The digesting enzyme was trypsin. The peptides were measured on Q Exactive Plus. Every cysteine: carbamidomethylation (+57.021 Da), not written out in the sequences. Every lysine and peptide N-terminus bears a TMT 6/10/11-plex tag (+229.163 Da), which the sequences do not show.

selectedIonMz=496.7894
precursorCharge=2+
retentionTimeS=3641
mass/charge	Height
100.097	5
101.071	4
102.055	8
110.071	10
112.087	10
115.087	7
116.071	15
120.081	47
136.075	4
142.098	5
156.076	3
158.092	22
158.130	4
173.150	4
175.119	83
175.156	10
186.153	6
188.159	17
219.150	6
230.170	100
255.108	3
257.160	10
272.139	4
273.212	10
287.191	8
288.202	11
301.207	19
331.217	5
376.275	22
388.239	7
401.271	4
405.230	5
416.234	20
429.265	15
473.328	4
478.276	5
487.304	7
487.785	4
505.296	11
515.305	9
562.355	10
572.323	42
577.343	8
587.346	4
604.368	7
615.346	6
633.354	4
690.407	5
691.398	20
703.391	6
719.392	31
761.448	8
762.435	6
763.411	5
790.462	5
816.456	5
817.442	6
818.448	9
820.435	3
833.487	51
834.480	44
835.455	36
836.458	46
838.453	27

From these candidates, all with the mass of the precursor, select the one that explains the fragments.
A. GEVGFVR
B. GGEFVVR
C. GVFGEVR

GEVGFVR, labeled A. b and y ions matched: 8 for A, 4 for B and 4 for C.

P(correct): 99%
Fragment annotation: 102.055 = imm. E | 112.087 = imm. R-NH3 | 120.081 = imm. F | 158.092 = y1-NH3 | 175.119 = y1 | 230.170 = whole tag | 257.160 = y2-NH3 | 287.191 = b1 | 388.239 = a2 | 416.234 = b2 | 478.276 = y4 | 487.304 = a3 | 487.785 = p-H2O++ | 515.305 = b3 | 572.323 = b4 | 577.343 = y5 | 691.398 = a5 | 719.392 = b5